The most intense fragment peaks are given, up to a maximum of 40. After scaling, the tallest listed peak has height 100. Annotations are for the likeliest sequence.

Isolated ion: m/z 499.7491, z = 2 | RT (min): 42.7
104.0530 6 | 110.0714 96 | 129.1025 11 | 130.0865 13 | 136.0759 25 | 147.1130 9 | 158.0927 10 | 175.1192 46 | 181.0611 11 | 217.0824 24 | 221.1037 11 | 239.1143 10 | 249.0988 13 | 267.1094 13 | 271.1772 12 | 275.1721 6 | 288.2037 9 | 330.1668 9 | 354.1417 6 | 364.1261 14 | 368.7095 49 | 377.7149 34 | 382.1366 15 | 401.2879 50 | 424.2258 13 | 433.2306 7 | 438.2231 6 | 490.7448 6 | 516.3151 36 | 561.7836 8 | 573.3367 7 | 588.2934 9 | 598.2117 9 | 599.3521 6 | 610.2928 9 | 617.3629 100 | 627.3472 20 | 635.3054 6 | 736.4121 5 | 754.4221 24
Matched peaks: 110.0714 (imm H) | 158.0927 (y1-17) | 175.1192 (y1) | 217.0824 (a2) | 221.1037 (internal HT-18) | 239.1143 (internal HT) | 249.0988 (internal EH-18) | 267.1094 (internal EH) | 271.1772 (y2-17) | 288.2037 (y2) | 330.1668 (internal TDL) | 354.1417 (a3) | 364.1261 (b3-18) | 368.7095 (y6-18^2+) | 377.7149 (y6^2+) | 382.1366 (b3) | 401.2879 (y3) | 433.2306 (y7-18^2+) | 490.7448 (precursor-18^2+) | 516.3151 (y4) | 598.2117 (b5) | 599.3521 (y5-18) | 617.3629 (y5) | 736.4121 (y6-18) | 754.4221 (y6)
Sequences that fit: {"DEHTDLLR": "99%"}
Modifications: none
Theoretical neutral mass: 997.4829 Da
Precursor error: +0.8 ppm
Matched intensity: 79%
Bond coverage: 6 of 7
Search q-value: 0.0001
From protein: 2-hydroxyglutaryl-CoA dehydratase D-component (hgdB, D5RC19)
Protein positions: 209-216
Protein's organism: Fusobacterium nucleatum

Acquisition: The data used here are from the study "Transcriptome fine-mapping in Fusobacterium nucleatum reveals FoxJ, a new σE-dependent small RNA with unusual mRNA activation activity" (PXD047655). The sample derives from Fusobacterium nucleatum subsp. nucleatum ATCC 23726. Sample conditions: strain: ATCC 23726; material: cells; genome: NZ_CP028109.1. Enzyme used for proteolysis: trypsin. MS instrument: Orbitrap Fusion | fragmentation: HCD.